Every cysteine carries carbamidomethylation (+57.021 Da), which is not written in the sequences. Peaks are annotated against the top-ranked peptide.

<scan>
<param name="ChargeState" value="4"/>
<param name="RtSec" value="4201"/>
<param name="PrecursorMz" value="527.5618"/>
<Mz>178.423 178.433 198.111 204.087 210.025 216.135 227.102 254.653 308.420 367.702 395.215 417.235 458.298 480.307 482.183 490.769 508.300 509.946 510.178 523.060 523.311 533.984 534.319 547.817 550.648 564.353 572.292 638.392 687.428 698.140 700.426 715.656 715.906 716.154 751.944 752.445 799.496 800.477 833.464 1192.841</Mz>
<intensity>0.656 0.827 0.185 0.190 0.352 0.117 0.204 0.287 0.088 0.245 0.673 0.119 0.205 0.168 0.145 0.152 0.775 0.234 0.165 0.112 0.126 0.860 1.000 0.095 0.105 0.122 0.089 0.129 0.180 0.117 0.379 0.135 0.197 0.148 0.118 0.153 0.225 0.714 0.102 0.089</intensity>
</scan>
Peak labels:
458.298,y(4)+
700.426,y(6)+ +LE
799.496,y(7)+ +V
564.353,y(10)++ +LSK
687.428,y(12)++ +VF
751.944,y(13)++ +E
800.477,y(14)++ +P
533.984,y(14)+++
395.215,b(3)+ +RTH
198.111,b(3)++
508.300,b(4)+ +L
254.653,b(4)++
367.702,b(6)++ +PE
833.464,b(7)+ +V
417.235,b(7)++
490.769,b(8)++ +F
550.648,b(14)+++
752.445,b(13)-NH3++
480.307,a(4)+
523.060,parent-H2O++++
523.311,parent-NH3++++
216.135,internal-SK
227.102,internal-PE
534.319,y(14)+++ isotope
Proposed sequence: RTHLPEVFLSKVLEPTLK (prob. 0.99)
Chemical formula: C98H163N25O26
Theoretical neutral mass: 2106.2201 Da
Precursor error: -1.0 ppm
Bond coverage: 9 of 17
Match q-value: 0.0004
Measured neutral mass: 2106.218 Da

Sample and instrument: Organism: Homo sapiens. The sample: material: synovial fluid, immunoprecipitated; clinical group: rheumatoid arthritis. Digestion was done with trypsin. The measurements used Orbitrap Fusion Lumos as the mass spectrometer and HCD for fragmentation.